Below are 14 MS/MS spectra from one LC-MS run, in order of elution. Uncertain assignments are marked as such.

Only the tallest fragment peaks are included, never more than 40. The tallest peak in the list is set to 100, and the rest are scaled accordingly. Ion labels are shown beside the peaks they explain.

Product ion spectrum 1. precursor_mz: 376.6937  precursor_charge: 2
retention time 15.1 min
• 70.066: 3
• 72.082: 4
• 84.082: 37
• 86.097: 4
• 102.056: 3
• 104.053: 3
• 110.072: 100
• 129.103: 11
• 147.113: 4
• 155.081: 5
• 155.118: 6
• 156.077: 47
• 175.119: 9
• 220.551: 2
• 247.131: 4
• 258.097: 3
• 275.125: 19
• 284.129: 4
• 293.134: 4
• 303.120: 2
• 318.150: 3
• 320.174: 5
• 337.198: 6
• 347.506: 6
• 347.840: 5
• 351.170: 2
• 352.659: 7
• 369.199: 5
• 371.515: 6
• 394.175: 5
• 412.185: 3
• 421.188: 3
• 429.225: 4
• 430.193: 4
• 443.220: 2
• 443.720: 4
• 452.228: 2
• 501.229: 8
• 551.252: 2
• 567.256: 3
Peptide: no peptide assigned

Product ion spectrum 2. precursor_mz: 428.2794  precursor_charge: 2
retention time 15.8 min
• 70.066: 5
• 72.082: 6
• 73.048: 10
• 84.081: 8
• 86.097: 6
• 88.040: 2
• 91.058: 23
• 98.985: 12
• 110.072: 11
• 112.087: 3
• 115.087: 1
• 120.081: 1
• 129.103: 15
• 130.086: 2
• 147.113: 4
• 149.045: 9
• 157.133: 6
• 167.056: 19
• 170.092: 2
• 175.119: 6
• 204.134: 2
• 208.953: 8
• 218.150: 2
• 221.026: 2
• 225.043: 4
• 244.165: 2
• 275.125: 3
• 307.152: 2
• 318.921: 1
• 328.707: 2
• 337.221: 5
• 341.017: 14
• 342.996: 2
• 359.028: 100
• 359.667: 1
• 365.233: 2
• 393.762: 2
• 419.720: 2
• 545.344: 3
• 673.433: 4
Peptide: unidentified

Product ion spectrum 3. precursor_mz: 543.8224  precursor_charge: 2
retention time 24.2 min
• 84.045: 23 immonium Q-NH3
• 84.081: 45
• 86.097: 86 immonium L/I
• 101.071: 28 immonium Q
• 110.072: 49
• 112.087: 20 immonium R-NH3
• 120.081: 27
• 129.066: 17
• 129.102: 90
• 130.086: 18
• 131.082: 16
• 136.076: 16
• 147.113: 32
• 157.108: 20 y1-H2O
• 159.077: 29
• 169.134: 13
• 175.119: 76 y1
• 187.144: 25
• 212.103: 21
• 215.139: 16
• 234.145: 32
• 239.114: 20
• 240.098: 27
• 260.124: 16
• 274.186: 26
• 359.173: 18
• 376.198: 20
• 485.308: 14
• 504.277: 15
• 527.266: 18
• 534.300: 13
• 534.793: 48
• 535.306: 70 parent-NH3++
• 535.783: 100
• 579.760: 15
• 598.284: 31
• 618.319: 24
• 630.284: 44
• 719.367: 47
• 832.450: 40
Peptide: RISAVSVAQR (prob. 40%); anything else (prob. 60%)
Probable second peptide in the scan: QQLTNTEVR/2 at m/z 544.79, with y2 274.186, y4 504.277, y5 618.319, y6 719.367, y7 832.450

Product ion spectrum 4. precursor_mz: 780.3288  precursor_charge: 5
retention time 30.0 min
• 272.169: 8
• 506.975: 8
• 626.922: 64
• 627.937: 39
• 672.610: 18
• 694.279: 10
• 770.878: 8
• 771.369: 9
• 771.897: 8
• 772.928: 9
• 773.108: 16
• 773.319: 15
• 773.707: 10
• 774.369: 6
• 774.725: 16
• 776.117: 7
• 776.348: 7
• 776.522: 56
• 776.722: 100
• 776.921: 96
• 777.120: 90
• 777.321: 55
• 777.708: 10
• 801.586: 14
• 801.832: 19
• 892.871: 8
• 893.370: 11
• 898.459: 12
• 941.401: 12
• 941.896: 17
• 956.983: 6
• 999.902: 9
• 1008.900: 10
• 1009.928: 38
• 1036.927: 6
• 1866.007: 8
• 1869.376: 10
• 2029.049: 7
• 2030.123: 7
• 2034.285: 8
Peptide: no confident match

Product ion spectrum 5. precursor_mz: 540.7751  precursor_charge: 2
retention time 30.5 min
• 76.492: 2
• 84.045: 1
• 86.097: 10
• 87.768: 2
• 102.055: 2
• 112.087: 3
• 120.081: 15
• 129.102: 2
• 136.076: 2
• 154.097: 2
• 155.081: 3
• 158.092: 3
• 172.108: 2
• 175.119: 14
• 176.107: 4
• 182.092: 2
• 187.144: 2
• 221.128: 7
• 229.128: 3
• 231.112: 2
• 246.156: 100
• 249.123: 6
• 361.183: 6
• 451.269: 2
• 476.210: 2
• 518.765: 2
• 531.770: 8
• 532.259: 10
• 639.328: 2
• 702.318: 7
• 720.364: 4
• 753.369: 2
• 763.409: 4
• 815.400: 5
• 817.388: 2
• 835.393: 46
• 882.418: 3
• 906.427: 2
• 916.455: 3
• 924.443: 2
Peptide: unassigned

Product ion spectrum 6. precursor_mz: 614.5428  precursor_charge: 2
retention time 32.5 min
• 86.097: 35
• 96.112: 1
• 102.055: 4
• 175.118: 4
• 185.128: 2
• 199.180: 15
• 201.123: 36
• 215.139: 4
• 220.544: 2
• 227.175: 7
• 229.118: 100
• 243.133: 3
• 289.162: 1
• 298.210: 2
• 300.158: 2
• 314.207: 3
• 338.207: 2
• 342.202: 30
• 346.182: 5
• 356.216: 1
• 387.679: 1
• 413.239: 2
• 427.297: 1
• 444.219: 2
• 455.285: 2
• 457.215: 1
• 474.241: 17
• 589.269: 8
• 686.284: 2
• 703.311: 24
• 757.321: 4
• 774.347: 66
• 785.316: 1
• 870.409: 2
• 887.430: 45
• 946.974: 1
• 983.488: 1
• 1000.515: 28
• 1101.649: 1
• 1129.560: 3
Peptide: unidentified
A peptide near this m/z would explain some peaks: VEIIANDQGNR/2 at m/z 614.82, with y1 175.118, b2 229.118, y2 289.162, b3 342.202, y3 346.182, b4 455.285, y4 474.241, y5 589.269, y6 703.311, y7 774.347, y8 887.430, y9 1000.515, y10 1129.560

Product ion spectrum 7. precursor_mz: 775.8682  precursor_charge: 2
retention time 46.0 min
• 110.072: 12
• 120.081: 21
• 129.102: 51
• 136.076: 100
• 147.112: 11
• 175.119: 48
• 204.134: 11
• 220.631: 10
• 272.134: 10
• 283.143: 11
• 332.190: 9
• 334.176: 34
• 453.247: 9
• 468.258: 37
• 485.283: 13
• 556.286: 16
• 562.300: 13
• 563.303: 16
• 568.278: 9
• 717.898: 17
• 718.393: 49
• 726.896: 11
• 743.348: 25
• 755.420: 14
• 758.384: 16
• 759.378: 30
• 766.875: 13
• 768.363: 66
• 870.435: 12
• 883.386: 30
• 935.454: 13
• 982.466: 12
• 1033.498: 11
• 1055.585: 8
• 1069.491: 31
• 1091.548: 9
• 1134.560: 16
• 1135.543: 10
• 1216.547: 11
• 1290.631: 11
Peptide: no reliable match
A peptide near this m/z would explain some peaks: LGYFSVDPDSHQGK/2 at m/z 775.37, with y1 147.112, y2 204.134, y3 332.190, b3 334.176, y5 556.286, b5 568.278, y7 768.363, y8 883.386, y10 1069.491

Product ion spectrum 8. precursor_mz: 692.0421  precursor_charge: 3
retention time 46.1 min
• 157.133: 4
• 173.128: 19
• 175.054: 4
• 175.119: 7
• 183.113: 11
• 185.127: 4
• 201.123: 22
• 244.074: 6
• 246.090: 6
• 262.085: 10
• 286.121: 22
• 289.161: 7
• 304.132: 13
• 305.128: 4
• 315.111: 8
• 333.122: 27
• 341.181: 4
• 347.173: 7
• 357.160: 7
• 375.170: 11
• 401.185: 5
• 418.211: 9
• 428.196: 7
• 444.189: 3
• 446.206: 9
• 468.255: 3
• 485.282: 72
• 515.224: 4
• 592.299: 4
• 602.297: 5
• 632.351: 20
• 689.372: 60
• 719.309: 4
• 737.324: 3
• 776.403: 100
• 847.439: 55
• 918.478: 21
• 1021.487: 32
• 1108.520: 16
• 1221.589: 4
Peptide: unidentified

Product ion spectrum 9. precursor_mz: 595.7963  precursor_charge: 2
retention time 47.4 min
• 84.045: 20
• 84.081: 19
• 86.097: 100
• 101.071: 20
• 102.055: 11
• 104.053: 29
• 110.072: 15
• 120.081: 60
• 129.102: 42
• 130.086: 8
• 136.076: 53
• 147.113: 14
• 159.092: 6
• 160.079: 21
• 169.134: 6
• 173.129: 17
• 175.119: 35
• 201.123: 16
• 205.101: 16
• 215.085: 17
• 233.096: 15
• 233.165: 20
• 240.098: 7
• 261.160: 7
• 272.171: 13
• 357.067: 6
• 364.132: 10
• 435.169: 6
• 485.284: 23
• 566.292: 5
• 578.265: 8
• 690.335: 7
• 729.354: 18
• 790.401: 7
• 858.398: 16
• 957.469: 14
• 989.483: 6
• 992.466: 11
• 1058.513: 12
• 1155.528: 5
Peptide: unknown

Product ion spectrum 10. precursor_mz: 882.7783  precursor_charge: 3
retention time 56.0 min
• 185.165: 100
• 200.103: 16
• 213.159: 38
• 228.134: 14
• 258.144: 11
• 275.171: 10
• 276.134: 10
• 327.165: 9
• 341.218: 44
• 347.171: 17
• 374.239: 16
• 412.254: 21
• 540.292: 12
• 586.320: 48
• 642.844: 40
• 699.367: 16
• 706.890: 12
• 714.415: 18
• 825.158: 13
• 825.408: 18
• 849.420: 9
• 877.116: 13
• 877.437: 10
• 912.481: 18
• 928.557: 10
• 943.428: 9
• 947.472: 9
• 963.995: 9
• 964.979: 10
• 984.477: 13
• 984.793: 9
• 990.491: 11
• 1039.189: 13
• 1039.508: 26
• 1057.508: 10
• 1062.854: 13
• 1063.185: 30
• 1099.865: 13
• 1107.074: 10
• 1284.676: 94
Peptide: not identified

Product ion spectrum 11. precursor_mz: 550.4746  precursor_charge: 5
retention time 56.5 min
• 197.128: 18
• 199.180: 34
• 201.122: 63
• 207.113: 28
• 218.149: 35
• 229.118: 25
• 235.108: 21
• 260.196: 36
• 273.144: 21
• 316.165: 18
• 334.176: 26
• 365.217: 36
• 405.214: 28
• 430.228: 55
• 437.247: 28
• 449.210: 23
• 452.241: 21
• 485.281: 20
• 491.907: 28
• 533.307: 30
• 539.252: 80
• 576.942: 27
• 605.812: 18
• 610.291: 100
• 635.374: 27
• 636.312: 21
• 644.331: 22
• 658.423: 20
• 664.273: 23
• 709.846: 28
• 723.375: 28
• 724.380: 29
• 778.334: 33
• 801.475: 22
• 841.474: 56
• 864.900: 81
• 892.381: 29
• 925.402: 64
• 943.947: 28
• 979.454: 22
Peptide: not identified

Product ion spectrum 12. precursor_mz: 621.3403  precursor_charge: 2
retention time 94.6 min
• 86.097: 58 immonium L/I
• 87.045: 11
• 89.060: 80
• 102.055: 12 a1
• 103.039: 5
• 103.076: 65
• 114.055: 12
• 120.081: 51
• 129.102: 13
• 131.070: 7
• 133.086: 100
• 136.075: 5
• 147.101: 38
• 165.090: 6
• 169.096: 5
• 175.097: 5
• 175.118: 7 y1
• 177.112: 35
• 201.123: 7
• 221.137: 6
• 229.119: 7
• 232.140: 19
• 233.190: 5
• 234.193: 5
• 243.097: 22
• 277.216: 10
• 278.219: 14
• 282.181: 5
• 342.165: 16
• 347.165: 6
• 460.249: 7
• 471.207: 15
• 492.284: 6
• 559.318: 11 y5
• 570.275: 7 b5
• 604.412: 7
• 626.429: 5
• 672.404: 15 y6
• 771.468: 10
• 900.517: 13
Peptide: ETLPELPSVTR (prob. 30%); anything else (prob. 70%)

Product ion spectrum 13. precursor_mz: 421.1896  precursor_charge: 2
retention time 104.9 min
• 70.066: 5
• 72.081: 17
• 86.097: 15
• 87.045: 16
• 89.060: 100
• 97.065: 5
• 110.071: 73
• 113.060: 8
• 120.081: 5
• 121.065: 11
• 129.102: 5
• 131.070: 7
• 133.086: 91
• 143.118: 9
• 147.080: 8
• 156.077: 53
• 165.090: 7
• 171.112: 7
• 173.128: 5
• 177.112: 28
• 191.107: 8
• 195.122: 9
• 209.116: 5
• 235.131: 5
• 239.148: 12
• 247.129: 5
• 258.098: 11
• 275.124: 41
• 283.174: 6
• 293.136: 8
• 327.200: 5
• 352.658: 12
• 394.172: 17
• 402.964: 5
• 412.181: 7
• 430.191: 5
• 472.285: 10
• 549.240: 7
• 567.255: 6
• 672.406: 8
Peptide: no peptide assigned

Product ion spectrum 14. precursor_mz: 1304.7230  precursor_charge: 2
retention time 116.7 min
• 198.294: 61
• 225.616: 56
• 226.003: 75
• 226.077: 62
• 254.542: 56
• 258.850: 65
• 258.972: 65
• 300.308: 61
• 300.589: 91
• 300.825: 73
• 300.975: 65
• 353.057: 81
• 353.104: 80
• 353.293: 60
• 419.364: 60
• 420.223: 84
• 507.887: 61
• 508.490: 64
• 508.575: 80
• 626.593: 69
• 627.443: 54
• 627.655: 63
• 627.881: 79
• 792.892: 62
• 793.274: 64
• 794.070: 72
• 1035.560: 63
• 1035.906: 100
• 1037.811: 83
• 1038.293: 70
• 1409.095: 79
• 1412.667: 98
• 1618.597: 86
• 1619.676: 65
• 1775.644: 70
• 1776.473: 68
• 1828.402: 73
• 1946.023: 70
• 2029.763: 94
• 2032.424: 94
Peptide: STVASSEAKPAATIRIVQGLGVMPPK (prob. 30%); anything else (prob. 70%)

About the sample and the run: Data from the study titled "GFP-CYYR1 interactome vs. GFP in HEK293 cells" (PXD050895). Sample: Homo sapiens. The study asks which proteins interact with the previously uncharacterised protein CYYR1. HEK293 cells were transfected with GFP-CYYR1 or GFP alone, and lysates were purified on GFP-Trap resin and compared by label-free quantitative proteomics, with five biological replicates per condition. GFP-Trap pull-down from transfected HEK293 lysates, on-bead trypsin/LysC digestion, C18 StageTip desalting; nanoLC (50 cm C18, 91 min gradient) on Q Exactive HF-X, data-dependent top-20 HCD, label-free quantification. Sample conditions: strain: HEK293; material: cell lysate; extract: GFP-Trap affinity pull-down. Proteins were digested with trypsin. Fragment spectra were generated by HCD and measured on Q Exactive HF-X.